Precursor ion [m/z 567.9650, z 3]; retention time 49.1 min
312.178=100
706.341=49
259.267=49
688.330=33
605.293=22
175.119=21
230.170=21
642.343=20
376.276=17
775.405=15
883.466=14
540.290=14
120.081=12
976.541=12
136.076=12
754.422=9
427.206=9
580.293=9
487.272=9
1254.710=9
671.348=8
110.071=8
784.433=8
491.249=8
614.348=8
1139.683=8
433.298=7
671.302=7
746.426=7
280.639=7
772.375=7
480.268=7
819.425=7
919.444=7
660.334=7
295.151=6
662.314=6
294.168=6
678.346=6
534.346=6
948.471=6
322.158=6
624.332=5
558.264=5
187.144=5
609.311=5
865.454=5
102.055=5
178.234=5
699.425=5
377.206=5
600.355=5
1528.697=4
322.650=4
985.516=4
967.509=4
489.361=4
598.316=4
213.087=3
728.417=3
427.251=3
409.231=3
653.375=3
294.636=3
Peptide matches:
1. [TMT6plex]-M[Oxidation]NNTIETILN[Deamidated]HR (confident, 99%)
Mods: a TMT 6/10/11-plex tag on the N-terminus, oxidation on M1 and deamidation on N10
Formula: C68[13C]4H121N20[15N]O24S
Calculated mass: 1700.8719 Da
Precursor error: +0.8 ppm
Intensity explained: 55%
Bond coverage: 11 of 11
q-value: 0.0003
Protein match: FMN reductase (NADPH) (nfrA1, P39605)
Location: 1-12
Species: Bacillus subtilis
Observed mass: 1700.873 Da
Ions assigned: y1 175.12, y2 312.18, y3 427.21, y4 540.29, y5 653.38, y6 754.42, y7 883.47, b1 377.21, b2 491.25, b3 605.29, b4 706.34, b5 819.43, b6 948.47, y2-H2O 294.17, y2-NH3 295.15, y7-H2O 865.45, b2-CH4SO 427.25, b4-CH4SO 642.34, b4-H2O 688.33, b7-CH4SO 985.52, a4 678.35, imm E 102.06, imm H 110.07, whole tag 230.17

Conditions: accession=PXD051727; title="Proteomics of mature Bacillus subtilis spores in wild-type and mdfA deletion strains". Origin (species): Bacillus subtilis PY79. Sample details: strain: PY79; material: mature spores; extract: high pH reversed-phase peptide fraction; fraction: 2. Protease: trypsin. The measurements were made on Orbitrap Fusion.